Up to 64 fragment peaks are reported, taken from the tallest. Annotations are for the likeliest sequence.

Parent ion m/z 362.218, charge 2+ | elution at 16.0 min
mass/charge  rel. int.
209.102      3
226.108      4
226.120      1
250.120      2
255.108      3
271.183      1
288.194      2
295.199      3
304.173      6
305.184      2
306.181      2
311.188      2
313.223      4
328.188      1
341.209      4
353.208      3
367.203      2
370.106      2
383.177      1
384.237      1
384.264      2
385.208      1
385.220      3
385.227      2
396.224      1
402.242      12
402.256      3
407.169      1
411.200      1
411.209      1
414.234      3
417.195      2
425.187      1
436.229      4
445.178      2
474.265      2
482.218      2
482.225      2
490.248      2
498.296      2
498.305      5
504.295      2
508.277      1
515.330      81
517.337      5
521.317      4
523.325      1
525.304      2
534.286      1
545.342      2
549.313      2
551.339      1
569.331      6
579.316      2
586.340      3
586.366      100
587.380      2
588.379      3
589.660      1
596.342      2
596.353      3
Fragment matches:
m/z 586.366: y6
m/z 515.330: y5
m/z 402.242: y4
m/z 304.173: b3-H2O
m/z 498.305: y5-NH3
m/z 521.317: a6
m/z 436.229: b5
m/z 385.220: y4-NH3
m/z 209.102: b2
m/z 353.208: p-H2O 2+
m/z 549.313: b6
m/z 384.237: y4-H2O
Sequence: HAIGGIR
ID confidence: high
PTMs: none; Elemental formula: C31H54N12O8; Share of listed intensity explained: 68%; Protein match: D-amino acid dehydrogenase (NEF87_004804, A0ABY6HYB0); Position in protein: 45-51; Neutral mass: 722.421 Da; Order not shown by the fragments: none

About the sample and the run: The sample was sourced from Candidatus Lokiarchaeum ossiferum. Conditions of this sample: material: formaldehyde-crosslinked cell lysate; treatment: anti-Lokiactin antibody pull-down; extract: immunoprecipitation, on-bead digest. Digest: trypsin. Instrument used: timsTOF HT.